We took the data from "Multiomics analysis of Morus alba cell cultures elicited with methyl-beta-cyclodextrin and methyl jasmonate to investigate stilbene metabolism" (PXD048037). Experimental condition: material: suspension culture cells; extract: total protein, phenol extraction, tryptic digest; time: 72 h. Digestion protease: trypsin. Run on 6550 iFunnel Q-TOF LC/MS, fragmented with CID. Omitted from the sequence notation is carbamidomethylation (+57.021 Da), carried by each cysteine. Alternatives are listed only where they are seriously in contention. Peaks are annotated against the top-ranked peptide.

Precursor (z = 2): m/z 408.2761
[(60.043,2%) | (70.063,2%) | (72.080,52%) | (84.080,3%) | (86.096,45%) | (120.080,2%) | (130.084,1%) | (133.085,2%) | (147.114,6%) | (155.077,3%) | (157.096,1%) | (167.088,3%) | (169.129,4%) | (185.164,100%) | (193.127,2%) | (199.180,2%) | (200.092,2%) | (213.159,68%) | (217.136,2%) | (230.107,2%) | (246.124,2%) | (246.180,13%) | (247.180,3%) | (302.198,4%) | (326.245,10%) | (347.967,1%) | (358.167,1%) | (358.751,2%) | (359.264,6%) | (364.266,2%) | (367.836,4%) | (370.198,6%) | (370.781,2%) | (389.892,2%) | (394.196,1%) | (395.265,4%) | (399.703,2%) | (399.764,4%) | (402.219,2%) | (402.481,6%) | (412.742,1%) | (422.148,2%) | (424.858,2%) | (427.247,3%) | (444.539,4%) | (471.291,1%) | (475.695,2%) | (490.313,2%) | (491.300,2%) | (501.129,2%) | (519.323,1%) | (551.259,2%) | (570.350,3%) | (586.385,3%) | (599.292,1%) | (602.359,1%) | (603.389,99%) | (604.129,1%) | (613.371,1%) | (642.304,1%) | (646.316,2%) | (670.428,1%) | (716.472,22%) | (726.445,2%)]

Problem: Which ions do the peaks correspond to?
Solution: 72.080: imm(V) | 84.080: imm(K-NH3) | 86.096: imm(L/I) | 130.084: y1-NH3 | 147.114: y1 | 185.164: a2 | 213.159: b2 | 246.180: y2 | 302.198: y5^2 | 326.245: b3 | 359.264: y3 | 399.764: p-NH3^2 | 603.389: y5 | 716.472: y6

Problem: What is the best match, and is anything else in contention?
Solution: VIIMLVK
How sure: 99%

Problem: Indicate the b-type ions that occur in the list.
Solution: b2 and b3.

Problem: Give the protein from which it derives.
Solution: 6-phosphogluconate dehydrogenase, decarboxylating (L484_009662, W9RDY0, Morus notabilis), residues 76 to 82 (other genes whose proteins hold it: 1).

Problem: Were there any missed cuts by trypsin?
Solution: Missed cleavages: none.